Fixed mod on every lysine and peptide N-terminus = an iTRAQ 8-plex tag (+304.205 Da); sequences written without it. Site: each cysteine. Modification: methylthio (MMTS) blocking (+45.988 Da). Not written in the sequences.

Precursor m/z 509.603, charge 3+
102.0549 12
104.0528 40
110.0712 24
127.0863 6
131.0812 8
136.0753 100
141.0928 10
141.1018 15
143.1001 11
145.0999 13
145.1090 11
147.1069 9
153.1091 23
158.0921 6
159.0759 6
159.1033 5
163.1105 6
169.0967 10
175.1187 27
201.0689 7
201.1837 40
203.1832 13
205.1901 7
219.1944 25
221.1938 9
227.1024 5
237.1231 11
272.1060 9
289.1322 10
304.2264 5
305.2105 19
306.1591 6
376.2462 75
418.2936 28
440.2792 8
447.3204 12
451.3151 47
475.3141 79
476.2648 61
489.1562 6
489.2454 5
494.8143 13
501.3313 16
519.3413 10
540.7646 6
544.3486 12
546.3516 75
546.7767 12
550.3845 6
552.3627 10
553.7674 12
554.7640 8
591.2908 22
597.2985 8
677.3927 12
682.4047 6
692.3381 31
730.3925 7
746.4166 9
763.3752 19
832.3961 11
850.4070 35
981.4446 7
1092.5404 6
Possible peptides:
1) AVAMSATDGLMR, 0.99
Modified residues: only the fixed ones; Calculated mass: 1525.7899 Da; Bond coverage: 10 of 11; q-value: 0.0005; Precursor neutral mass: 1525.787 Da; Order taken from the database: G9-L10
Labelled peaks:
ion	m/z
imm. M	104.0528
internal SA-CO	131.0812
y1-NH3	158.0921
internal SA	159.0759
y1	175.1187
y2-NH3	289.1322
intact tag	305.2105
y2	306.1591
b1	376.2462
a2	447.3204
b2	475.3141
y4	476.2648
b3	546.3516
y5	591.2908
b4	677.3927
y6	692.3381
b5-H2O	746.4166
y7	763.3752
y8-H2O	832.3961
y8	850.4070
y9	981.4446

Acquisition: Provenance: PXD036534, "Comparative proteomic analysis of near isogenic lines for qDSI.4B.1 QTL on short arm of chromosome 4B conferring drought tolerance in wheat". Origin (species): Triticum aestivum. Sample conditions: strain: near-isogenic line pair qDSI.4B.1-8; material: flag leaf; time: 7 days after anthesis; fraction: 8. The protease used was trypsin. Instrument of acquisition: Q Exactive HF.